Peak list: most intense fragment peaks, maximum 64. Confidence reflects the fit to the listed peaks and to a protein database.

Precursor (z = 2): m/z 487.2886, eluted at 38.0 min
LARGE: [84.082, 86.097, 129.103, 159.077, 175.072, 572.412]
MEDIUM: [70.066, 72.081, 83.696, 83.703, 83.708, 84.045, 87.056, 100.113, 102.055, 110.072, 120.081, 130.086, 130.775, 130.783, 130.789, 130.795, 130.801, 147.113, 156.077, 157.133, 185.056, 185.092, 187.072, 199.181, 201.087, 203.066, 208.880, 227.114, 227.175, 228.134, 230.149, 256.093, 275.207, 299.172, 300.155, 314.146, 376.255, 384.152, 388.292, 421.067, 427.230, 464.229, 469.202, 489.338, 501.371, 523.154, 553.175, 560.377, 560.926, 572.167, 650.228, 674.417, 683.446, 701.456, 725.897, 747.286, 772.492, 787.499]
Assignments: 147.113 (y(1)); 275.207 (y(2)); 376.255 (y(3)); 489.338 (y(4)); 560.377 (y(5)); 674.417 (y(6)); 787.499 (y(7)); 187.072 (b(2)); 300.155 (b(3)); 129.103 (y(1)-H2O); 130.086 (y(1)-NH3); 159.077 (a(2)); 299.172 (internal ALN); 84.082 (imm K-NH3); 86.097 (imm L/I); 87.056 (imm N)
Shortlist:
  DALNAITKK | 99%
Mods: none | Chemical formula: C42H76N12O14 | Calculated monoisotopic mass: 972.5604 Da | Error: +2.3 ppm | Bond coverage: 7 of 8 | Protein match: Stalled ribosome sensor GCN1 (GCN1, Q92616) | Protein positions: 2214-2222 | Taxon: Homo sapiens | Observed mass: 972.563 Da | Order not fixed by the main ion series: D1-A2
Further peaks fit a co-eluting peptide: DSAEALLKK/2 at m/z 487.78, with 203.066 (b(2)); 388.292 (y(3)); 501.371 (y(4)); 572.412 (y(5)); 701.456 (y(6)); 772.492 (y(7))

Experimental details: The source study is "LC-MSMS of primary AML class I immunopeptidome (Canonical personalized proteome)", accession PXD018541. The analysed material came from Homo sapiens. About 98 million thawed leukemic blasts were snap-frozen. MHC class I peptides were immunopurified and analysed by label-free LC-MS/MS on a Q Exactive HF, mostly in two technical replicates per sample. The sample: material: leukemic blasts; clinical group: acute myeloid leukemia; extract: MHC class I peptides. Digestion protocol: none (no protease). Note that the instrument was Q Exactive HF.